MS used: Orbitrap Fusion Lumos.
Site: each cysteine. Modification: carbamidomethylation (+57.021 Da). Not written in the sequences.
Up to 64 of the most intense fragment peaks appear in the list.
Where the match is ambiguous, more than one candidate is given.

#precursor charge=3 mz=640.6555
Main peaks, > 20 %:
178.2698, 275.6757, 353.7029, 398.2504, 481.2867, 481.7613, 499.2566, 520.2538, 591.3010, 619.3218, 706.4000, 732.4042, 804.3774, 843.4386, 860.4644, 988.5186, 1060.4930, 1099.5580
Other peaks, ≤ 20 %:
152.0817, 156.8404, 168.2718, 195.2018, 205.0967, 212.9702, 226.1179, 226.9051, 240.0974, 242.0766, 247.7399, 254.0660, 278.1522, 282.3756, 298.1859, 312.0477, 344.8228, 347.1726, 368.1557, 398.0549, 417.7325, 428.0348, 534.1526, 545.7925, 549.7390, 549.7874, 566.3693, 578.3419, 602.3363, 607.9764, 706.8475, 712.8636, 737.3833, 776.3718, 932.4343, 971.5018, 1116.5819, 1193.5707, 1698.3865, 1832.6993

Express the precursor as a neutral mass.
Multiplying (m/z − 1.00728) by 3 gives a neutral mass of 1918.945 Da.

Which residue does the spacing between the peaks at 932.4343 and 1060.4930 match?
Between the peaks lies a gap of 128.0587, matching glutamine (Q), for which the residue mass is 128.0586.

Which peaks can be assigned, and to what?
481.2867 = b4-H3PO4, 732.4042 = y6, 619.3218 = y5, 804.3774 = b6, 520.2538 = y4, 353.7029 = b6-H3PO4^2+, 860.4644 = y7, 398.2504 = b3, 988.5186 = y8, 843.4386 = y7-NH3, 481.7613 = b8-H3PO4^2+, 1060.4930 = b8, 706.4000 = b6-H3PO4, 1099.5580 = y9-NH3, 932.4343 = b7, 545.7925 = b9-H3PO4^2+, 226.1179 = PQ internal, 971.5018 = y8-NH3, 417.7325 = b7-H3PO4^2+, 1116.5819 = y9, 602.3363 = b10-H3PO4^2+, 578.3419 = b5-H3PO4, 776.3718 = a6, 278.1522 = y2, 712.8636 = y12-H3PO4^2+

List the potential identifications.
RQLT[+79.9663]PQQQQLVNQMK (0.99)

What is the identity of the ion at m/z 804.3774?
m/z 804.3774, ion b6, the first 6 residues (RQLTPQ), charge 1+.